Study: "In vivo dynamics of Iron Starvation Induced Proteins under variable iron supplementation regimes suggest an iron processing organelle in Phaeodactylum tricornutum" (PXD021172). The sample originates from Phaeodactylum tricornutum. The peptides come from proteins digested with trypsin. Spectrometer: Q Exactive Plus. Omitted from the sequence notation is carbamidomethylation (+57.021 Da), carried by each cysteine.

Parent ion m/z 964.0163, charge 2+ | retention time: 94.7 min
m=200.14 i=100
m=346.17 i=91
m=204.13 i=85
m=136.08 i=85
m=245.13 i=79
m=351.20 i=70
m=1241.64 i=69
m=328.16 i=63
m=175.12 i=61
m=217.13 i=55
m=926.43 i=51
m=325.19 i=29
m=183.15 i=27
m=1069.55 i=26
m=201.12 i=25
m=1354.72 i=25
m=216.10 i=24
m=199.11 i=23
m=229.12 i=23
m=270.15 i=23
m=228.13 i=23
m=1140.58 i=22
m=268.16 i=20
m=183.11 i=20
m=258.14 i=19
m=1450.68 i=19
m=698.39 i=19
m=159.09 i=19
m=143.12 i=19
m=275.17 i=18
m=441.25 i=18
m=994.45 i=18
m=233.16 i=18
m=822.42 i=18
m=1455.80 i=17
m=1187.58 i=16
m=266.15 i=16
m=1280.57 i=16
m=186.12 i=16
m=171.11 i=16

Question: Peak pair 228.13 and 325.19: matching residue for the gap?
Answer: Gap of 97.06 observed, consistent with residue mass 97.05 for proline (P).

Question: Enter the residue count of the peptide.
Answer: Number of residues: 17.

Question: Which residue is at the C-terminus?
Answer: K (lysine).

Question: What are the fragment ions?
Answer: 204.13: y2, 351.20: y3, 698.39: y6, 1069.55: y9, 1140.58: y10, 1241.64: y11, 1354.72: y12, 1455.80: y13, 228.13: b2, 325.19: b3, 186.12: y2-H2O, 200.14: a2, 217.13: internal-PF-CO, 245.13: internal-PF, 328.16: internal-PFT-H2O, 346.17: internal-PFT, 136.08: Y immonium

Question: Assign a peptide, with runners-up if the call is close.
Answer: NLPFTITAEELYAIFGK
How sure: 99%

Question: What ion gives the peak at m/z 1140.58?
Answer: m/z 1140.58 is due to y10, that is, the last 10 residues (AEELYAIFGK), charge 1+.

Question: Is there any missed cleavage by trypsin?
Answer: None present.

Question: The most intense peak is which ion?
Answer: The peak at m/z 200.14 comes from a2, that is, the first 2 residues (NL), charge 1+, minus CO.

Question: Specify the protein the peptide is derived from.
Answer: RRM domain-containing protein (PTTT1_LOCUS7521, A0A8J9X0I3), residues 14 to 30.